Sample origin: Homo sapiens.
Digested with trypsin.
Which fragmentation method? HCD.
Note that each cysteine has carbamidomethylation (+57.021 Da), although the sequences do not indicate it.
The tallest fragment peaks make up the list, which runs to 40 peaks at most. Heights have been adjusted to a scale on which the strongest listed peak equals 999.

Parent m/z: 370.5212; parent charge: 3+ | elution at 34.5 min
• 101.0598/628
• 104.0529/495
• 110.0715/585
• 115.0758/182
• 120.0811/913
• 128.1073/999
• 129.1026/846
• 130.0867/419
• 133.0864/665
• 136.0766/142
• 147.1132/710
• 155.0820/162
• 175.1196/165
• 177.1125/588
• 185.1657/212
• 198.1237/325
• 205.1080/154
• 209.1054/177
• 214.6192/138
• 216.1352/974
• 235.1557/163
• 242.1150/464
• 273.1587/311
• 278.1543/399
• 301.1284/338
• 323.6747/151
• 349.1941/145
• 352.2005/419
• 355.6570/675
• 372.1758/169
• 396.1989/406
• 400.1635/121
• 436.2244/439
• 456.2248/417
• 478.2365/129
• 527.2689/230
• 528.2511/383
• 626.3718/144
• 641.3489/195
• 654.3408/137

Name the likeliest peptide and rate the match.
[+42.0106]-LYHAFSAMK
Chance of being right: 0.99

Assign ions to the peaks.
104.0529 imm. M, 110.0715 imm. H, 120.0811 imm. F, 128.1073 a1+, 129.1026 y1-H2O+, 130.0867 y1-NH3+, 136.0766 imm. Y, 147.1132 y1+, 209.1054 int(HA), 278.1543 y2+, 301.1284 int(YH), 349.1941 y3+, 372.1758 b6-H2O++, 396.1989 y7++, 436.2244 y4+, 456.2248 b3+, 527.2689 b4+, 654.3408 y6+

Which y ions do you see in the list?
y1, y2, y3, y4, y6 and y7.

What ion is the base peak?
The signal at m/z 128.1073 corresponds to a1+, namely the first residue (L), charge 1+, minus CO.

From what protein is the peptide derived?
Plasma protease C1 inhibitor (SERPING1, P05155), residues 153 to 161.